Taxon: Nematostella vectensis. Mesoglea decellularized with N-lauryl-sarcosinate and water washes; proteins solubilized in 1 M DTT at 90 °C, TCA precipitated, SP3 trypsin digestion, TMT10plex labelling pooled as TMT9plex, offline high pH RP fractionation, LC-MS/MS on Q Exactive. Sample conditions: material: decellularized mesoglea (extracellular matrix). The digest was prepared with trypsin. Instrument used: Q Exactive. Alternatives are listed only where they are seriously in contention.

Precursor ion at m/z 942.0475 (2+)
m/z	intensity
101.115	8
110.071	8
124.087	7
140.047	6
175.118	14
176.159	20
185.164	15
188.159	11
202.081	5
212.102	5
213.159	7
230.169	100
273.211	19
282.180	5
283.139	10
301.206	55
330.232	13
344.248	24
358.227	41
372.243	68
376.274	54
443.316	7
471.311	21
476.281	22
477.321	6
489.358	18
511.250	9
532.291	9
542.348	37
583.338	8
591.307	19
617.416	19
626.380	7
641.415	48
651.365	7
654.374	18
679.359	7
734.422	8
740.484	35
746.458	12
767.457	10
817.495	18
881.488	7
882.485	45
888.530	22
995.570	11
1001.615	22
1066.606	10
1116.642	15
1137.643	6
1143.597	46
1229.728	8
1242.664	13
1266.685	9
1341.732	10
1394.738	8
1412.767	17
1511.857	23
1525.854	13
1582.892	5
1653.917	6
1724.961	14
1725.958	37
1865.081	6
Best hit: (+229.16)-QIAVVPIAVGN(+0.98)DVTTR
Match probability: 95%
Mass error: +4.1 ppm
Bonds covered: 8 of 15
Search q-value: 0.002
Taxon: Nematostella vectensis
Neutral mass: 1882.080 Da
Residues whose order the peaks leave open: P6-N11, V13-T15
Assignments: {"175.118": "y1", "476.281": "y4", "591.307": "y5", "1143.597": "y11", "1242.664": "y12", "1341.732": "y13", "1412.767": "y14", "1525.854": "y15", "358.227": "b1", "471.311": "b2", "542.348": "b3", "641.415": "b4", "740.484": "b5", "330.232": "a1", "443.316": "a2", "282.180": "PIA internal", "230.169": "cleaved tag"}